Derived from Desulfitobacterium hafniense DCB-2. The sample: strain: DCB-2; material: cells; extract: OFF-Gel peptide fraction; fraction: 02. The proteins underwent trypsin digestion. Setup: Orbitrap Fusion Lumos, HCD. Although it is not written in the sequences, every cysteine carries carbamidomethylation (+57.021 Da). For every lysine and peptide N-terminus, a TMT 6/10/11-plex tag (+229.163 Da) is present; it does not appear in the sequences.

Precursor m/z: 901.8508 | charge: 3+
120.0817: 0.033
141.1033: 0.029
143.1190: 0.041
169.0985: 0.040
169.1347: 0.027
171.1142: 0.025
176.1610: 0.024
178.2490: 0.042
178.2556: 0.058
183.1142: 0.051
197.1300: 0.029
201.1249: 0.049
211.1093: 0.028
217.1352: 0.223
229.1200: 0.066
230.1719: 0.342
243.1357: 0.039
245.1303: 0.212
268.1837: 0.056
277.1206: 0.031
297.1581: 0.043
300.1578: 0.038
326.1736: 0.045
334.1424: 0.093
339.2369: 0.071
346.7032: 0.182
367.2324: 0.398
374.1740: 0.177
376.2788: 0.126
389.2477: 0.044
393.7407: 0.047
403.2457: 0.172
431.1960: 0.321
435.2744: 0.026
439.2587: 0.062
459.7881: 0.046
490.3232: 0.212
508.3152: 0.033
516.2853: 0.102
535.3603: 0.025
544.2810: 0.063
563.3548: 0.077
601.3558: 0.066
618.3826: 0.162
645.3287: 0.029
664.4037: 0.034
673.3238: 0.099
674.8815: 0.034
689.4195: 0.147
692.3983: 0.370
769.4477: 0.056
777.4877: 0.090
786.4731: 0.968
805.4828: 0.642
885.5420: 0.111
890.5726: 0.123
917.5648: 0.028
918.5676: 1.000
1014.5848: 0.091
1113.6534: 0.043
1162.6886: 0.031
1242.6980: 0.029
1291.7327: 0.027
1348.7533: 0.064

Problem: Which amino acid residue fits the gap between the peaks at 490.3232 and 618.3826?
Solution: The residue matching the gap of 128.0594 is glutamine (Q), residue mass 128.0586.

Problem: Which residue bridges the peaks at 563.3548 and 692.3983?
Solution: Difference 129.0435, in line with glutamate (E) (residue mass 129.0426).

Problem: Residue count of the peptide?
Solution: 20 residues long.

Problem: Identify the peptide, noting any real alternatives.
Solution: HPVELIPFEGIEVEVPAQNK
P(correct): 99%
Also possible: -

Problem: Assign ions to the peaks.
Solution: y1 376.2788, y2 490.3232, y3 618.3826, y4 689.4195, y5 786.4731, y5++ 393.7407, y6 885.5420, y7 1014.5848, y8 1113.6534, y9 1242.6980, b1 367.2324, b3 563.3548, b4 692.3983, b4++ 346.7032, b5 805.4828, b5++ 403.2457, b6 918.5676, b6++ 459.7881, b7++ 508.3152, b8 1162.6886, b9 1291.7327, b10 1348.7533, b10++ 674.8815, y3-NH3 601.3558, y5-NH3 769.4477, a1 339.2369, a3 535.3603, a4 664.4037, a5 777.4877, a6 890.5726, PA-CO internal 141.1033, GI-CO internal 143.1190, PA internal 169.0985, PV-CO internal 169.1347, GI internal 171.1142, PV internal 197.1300, VE-CO internal 201.1249, VE-H2O internal 211.1093, PF-CO internal 217.1352, VE internal 229.1200, EL internal 243.1357, PF internal 245.1303, FE internal 277.1206, PAQ internal 297.1581, EGI internal 300.1578, PVE internal 326.1736, FEG internal 334.1424, PFE internal 374.1740, PFEG internal 431.1960, PVEL internal 439.2587, PFEGI internal 544.2810, PFEGIE internal 673.3238, imm(F) 120.0817, intact tag 230.1719